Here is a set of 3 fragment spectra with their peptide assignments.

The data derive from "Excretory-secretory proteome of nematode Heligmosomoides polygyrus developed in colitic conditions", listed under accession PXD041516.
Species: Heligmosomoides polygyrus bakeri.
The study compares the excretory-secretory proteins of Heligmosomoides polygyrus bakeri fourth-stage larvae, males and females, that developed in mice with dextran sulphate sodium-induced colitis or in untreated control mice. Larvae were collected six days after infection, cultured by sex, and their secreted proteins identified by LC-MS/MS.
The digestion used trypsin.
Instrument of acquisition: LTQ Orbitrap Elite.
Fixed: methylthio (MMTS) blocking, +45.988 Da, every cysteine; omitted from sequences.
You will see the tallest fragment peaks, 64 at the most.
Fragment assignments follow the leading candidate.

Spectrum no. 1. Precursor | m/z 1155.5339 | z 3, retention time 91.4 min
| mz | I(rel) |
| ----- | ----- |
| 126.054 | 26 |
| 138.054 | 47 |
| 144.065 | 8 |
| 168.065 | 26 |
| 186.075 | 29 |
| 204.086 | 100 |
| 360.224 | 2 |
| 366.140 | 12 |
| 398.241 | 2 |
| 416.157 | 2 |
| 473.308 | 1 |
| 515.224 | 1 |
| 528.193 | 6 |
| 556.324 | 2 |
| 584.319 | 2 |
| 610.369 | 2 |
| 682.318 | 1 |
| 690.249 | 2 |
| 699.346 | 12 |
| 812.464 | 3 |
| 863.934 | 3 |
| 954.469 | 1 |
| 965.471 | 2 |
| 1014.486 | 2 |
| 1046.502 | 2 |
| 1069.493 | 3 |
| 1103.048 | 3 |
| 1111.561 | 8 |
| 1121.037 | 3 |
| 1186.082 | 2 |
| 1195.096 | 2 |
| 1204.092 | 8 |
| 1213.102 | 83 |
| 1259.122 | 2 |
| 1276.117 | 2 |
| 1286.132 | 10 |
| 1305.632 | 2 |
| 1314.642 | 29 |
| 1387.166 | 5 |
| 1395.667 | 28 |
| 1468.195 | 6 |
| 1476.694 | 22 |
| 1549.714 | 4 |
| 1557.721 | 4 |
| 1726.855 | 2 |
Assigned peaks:
204.09: ox HexNAc
1213.10: Y1^2+
138.05: ox HexNAc fragment
1314.64: Y2^2+
186.08: ox HexNAc-H2O
1395.67: Y3^2+
168.07: ox HexNAc-2H2O
1476.69: Y4^2+
699.35: b6
366.14: ox HexHexNAc
1286.13: Y1+Fuc^2+
1111.56: Y0^2+
144.07: ox HexNAc fragment
528.19: ox Hex2HexNAc
1557.72: Y5^2+
812.46: y7
1069.49: b10
584.32: b5
398.24: b4
1046.50: y19-NH3^2+
360.22: y3
416.16: NWD internal
556.32: a5
610.37: y5
473.31: y4
515.22: VNWD internal
682.32: b6-NH3
954.47: b9
Peptide call: IAVNWDPSADQN[Glycan:HexNAc3Hex3Fuc1]VTTHLNVK via the M+1 peak [high, 90%]
Chemical formula: C145H231N31O66
Monoisotopic mass: 3462.5672 Da
Intensity explained: 85%
Organism: Heligmosomoides polygyrus
Precursor neutral mass: 3463.580 Da (M+1 peak)

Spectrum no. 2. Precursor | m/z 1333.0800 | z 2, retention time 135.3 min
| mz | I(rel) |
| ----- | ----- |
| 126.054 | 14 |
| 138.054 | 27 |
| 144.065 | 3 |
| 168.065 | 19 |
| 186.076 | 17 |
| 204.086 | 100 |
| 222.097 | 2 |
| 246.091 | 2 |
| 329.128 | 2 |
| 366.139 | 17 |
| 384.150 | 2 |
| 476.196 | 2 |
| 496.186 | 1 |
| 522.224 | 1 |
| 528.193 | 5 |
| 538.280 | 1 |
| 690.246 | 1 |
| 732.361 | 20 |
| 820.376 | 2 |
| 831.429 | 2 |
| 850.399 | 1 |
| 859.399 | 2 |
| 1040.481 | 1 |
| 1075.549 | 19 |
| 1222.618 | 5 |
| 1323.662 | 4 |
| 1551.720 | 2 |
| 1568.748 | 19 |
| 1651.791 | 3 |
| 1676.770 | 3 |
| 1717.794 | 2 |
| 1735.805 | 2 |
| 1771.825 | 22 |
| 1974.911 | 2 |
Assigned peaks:
204.09: ox HexNAc
138.05: ox HexNAc fragment
1771.83: Y1
732.36: y6
1075.55: y9
1568.75: Y0
168.07: ox HexNAc-2H2O
366.14: ox HexHexNAc
186.08: ox HexNAc-H2O
1222.62: y10
528.19: ox Hex2HexNAc
1323.66: y11
144.07: ox HexNAc fragment
831.43: y7
246.09: b2
476.20: b4-H2O
820.38: b7-NH3
1974.91: Y2
329.13: b3-H2O
538.28: y9^2+
522.22: y4
Peptide call: N[Glycan:HexNAc3Hex3]MTFPFVPIMEDK via the M+1 peak [high, 90%]
Chemical formula: C114H178N18O50S2
Monoisotopic mass: 2663.1381 Da
Intensity explained: 89%
Organism: Heligmosomoides polygyrus
Precursor neutral mass: 2664.145 Da (M+1 peak)

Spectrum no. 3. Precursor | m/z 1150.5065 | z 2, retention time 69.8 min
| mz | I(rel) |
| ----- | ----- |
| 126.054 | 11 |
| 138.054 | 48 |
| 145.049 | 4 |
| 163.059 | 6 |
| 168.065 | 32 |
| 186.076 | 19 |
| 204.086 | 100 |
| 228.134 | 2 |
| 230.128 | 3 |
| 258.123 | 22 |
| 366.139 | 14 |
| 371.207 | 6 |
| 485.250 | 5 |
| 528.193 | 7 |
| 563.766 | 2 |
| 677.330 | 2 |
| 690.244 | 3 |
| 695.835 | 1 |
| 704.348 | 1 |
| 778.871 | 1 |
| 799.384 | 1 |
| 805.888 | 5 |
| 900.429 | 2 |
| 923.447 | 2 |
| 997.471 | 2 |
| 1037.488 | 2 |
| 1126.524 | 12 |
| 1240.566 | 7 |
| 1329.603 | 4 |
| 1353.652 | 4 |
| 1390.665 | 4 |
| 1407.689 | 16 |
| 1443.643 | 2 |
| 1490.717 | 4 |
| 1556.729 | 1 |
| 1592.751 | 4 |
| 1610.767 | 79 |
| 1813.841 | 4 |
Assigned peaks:
204.09: ox HexNAc
1610.77: Y1
138.05: ox HexNAc fragment
168.07: ox HexNAc-2H2O
258.12: b2
186.08: ox HexNAc-H2O
1407.69: Y0
366.14: ox HexHexNAc
528.19: ox Hex2HexNAc
371.21: b3
805.89: Y1^2+
485.25: b4
1813.84: Y2
230.13: a2
923.45: y8
1037.49: y9
228.13: IN internal
997.47: b9
704.35: Y0^2+
Peptide call: AWINPETN[Glycan:HexNAc2Hex3]ATYK [high, 90%]
Chemical formula: C98H150N18O45
Monoisotopic mass: 2299.0002 Da
Intensity explained: 84%
Precursor neutral mass: 2298.998 Da